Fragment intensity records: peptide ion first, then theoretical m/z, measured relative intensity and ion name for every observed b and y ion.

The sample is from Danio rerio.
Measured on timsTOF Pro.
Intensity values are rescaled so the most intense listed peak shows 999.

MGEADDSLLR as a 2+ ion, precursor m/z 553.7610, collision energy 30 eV
189.069 (315) [b2]
288.203 (338) [y2]
318.112 (393) [b3]
401.287 (79) [y3]
488.319 (401) [y4]
504.176 (165) [b5]
603.346 (873) [y5]
619.203 (307) [b6]
718.373 (881) [y6]
789.410 (999) [y7]
918.453 (87) [y8]
975.474 (535) [y9]

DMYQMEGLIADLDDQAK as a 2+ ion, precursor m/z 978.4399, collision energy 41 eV
247.075 (535) [b2]
346.208 (490) [y3]
461.235 (999) [y4]
538.197 (205) [b4]
576.262 (250) [y5]
669.237 (196) [b5]
689.346 (366) [y6]
798.280 (178) [b6]
804.373 (89) [y7]
855.301 (89) [b7]
875.411 (330) [y8]
968.385 (161) [b8]
988.495 (428) [y9]
1081.469 (143) [b9]
1152.506 (80) [b10]
1158.600 (375) [y11]
1267.533 (401) [b11]
1287.643 (89) [y12]

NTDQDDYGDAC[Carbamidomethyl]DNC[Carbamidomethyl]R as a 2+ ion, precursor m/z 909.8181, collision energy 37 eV
449.193 (345) [y3]
564.219 (236) [y4]
689.237 (472) [b6]
724.250 (345) [y5]
795.287 (218) [y6]
910.314 (999) [y7]
967.336 (164) [y8]
1024.349 (981) [b9]

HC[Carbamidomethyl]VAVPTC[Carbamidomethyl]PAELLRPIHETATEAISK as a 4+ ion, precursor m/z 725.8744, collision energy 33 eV
298.097 (353) [b2]
397.165 (282) [b3]
468.202 (306) [b4]
567.271 (999) [b5]
648.356 (317) [y6]
664.324 (411) [b6]
719.393 (106) [y7]
724.855 (599) [b13(2+)]
802.905 (306) [b14(2+)]
820.441 (705) [y8]
839.978 (729) [y15(2+)]
904.499 (165) [y16(2+)]
925.402 (282) [b8]
940.018 (764) [y17(2+)]
988.544 (870) [y18(2+)]
1068.560 (623) [y19(2+)]
1086.543 (470) [y10]

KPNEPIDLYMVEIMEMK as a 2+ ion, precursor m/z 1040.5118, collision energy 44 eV
340.198 (328) [b3]
407.196 (573) [y3]
469.241 (655) [b4]
538.236 (590) [y4]
651.320 (622) [y5]
679.377 (164) [b6]
794.404 (999) [b7]
879.431 (377) [y7]
907.488 (311) [b8]
1070.552 (442) [b9]
1173.535 (508) [y9]
1201.592 (491) [b10]
1300.661 (147) [b11]

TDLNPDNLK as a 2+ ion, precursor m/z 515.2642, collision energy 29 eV
217.082 (118) [b2]
260.197 (165) [y2]
330.166 (29) [b3]
374.240 (191) [y3]
444.209 (76) [b4]
489.267 (95) [y4]
586.320 (999) [y5]
656.289 (115) [b6]
700.362 (175) [y6]
813.446 (67) [y7]
883.416 (76) [b8]
928.473 (156) [y8]

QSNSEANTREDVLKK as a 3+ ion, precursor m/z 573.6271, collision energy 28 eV
216.098 (514) [b2]
244.184 (435) [y4(2+)]
275.208 (396) [y2]
330.141 (218) [b3]
388.292 (406) [y3]
444.269 (336) [y7(2+)]
487.360 (366) [y4]
494.793 (761) [y8(2+)]
546.215 (317) [b5]
551.814 (999) [y9(2+)]
587.333 (772) [y10(2+)]
616.761 (425) [b11(2+)]
651.854 (554) [y11(2+)]
695.370 (831) [y12(2+)]
722.837 (356) [b13(2+)]
731.295 (317) [b7]
731.430 (99) [y6]
752.392 (692) [y13(2+)]
786.884 (435) [b14(2+)]
795.908 (574) [y14(2+)]

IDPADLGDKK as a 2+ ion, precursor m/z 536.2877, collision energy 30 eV
275.208 (853) [y2]
390.235 (552) [y3]
397.208 (208) [b4]
447.256 (208) [y4]
560.340 (385) [y5]
625.319 (375) [b6]
675.367 (291) [y6]
682.341 (375) [b7]
746.404 (999) [y7]
843.457 (239) [y8]
958.484 (333) [y9]

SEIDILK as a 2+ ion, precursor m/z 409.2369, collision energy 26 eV
217.082 (213) [b2]
260.197 (435) [y2]
330.166 (44) [b3]
373.281 (413) [y3]
445.193 (173) [b4]
488.308 (781) [y4]
558.277 (146) [b5]
601.392 (999) [y5]
671.361 (53) [b6]
730.435 (213) [y6]

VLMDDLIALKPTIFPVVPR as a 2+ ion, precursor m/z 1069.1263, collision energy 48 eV
567.361 (583) [y5]
574.254 (999) [b5]
687.338 (749) [b6]
714.430 (416) [y6]
984.543 (150) [b9]
1025.614 (633) [y9]
1153.709 (316) [y10]

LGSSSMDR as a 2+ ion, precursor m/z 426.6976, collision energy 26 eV
290.146 (516) [y2]
421.186 (351) [y3]
432.209 (209) [b5]
508.218 (911) [y4]
595.250 (428) [y5]
678.276 (110) [b7]
682.282 (406) [y6]
739.304 (999) [y7]

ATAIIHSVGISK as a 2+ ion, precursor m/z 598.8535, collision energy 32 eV
234.145 (244) [y2]
244.129 (93) [b3]
347.229 (126) [y3]
357.213 (688) [b4]
404.250 (268) [y4]
470.297 (97) [b5]
503.319 (299) [y5]
590.351 (862) [y6]
607.356 (285) [b6]
694.388 (109) [b7]
727.410 (999) [y7]
793.457 (112) [b8]
840.494 (652) [y8]
850.478 (252) [b9]
953.578 (76) [y9]
963.562 (112) [b10]
1024.615 (118) [y10]
1050.594 (21) [b11]
1125.663 (17) [y11]

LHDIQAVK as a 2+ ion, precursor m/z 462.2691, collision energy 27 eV
246.181 (157) [y2]
251.150 (338) [b2]
317.218 (254) [y3]
366.177 (519) [b3]
445.277 (149) [y4]
479.261 (266) [b4]
558.361 (290) [y5]
607.320 (72) [b5]
673.388 (999) [y6]
678.357 (189) [b6]
777.425 (210) [b7]
810.447 (238) [y7]

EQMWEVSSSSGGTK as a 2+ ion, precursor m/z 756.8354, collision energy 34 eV
258.108 (662) [b2]
305.182 (267) [y3]
389.149 (128) [b3]
449.235 (465) [y5]
536.267 (360) [y6]
575.228 (523) [b4]
623.299 (767) [y7]
704.271 (221) [b5]
710.332 (999) [y8]
803.339 (325) [b6]
809.400 (534) [y9]
938.443 (674) [y10]
977.403 (256) [b8]
1124.522 (325) [y11]
1255.562 (349) [y12]